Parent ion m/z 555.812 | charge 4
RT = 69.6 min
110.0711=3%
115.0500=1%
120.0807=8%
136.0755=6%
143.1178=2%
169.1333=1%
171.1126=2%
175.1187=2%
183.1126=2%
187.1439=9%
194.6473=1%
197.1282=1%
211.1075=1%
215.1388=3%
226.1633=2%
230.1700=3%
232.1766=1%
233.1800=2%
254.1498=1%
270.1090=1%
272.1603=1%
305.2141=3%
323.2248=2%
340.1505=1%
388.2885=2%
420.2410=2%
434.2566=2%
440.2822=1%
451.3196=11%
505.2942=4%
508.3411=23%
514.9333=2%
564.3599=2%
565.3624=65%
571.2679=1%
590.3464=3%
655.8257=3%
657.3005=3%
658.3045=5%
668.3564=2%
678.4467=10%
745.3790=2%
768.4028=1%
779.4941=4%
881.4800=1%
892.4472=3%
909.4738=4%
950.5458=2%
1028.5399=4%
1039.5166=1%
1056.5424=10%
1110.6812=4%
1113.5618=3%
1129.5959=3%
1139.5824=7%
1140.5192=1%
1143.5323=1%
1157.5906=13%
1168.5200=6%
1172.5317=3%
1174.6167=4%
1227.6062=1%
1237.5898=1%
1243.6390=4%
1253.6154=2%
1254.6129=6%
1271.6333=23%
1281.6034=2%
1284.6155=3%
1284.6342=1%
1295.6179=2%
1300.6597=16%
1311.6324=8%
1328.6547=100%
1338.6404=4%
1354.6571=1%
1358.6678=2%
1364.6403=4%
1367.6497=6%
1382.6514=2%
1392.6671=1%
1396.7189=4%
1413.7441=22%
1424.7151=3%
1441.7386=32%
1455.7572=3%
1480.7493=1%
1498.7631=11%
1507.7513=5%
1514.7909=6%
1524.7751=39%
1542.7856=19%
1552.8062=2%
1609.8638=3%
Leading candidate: [TMTpro]-DREGFFTNGLTLGGK[TMTpro]
How sure: almost certain, 99%
PTMs: a TMTpro tag on the N-terminus and a TMTpro tag on K15
Molecular formula: C87[13C]14H160N22[15N]4O29
Theoretical neutral mass: 2219.2196 Da
Matched intensity: 77%
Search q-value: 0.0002
Source protein: Profilin-2 (Pfn2, Q9EPC6)
Observed mass: 2219.219 Da
Assignments: 1328.6547 [b9], 565.3624 [y3], 1524.7751 [b11-H2O], 1441.7386 [b10], 1271.6333 [b8], 508.3411 [y2], 1413.7441 [a10], 1542.7856 [b11], 1300.6597 [a9], 1157.5906 [b7], 451.3196 [y1], 678.4467 [y4], 1056.5424 [b6], 187.1439 [int(LT-CO)], 120.0807 [immonium F], 1311.6324 [b9-NH3], 1139.5824 [b7-H2O], 1254.6129 [b8-NH3], 1514.7909 [a11], 909.4738 [b5], 779.4941 [y5], 1243.6390 [a8], 305.2141 [tag ion], 1129.5959 [a7], 215.1388 [int(LT)], 892.4472 [b5-NH3], 1424.7151 [b10-NH3], 655.8257 [b9-H2O++], 143.1178 [int(GL-CO)], 226.1633 [y1++], 1253.6154 [b8-H2O], 171.1126 [int(GL)], 420.2410 [b1], 745.3790 [b4-NH3], 115.0500 [int(GG)], 197.1282 [int(LT-H2O)], 254.1498 [int(GLT-H2O)], 272.1603 [int(GLT)], 881.4800 [a5], 1039.5166 [b6-NH3]

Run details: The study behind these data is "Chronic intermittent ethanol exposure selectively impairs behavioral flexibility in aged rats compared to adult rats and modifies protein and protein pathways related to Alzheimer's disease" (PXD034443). Taxonomy: Rattus norvegicus. Recorded for this sample: material: hippocampus; time: aged (70 weeks old at start); tmt mix: ethanol gavage and water gavage rats; fraction: 11. The protein sample was treated with trypsin for digestion. Spectrometer: Q Exactive HF.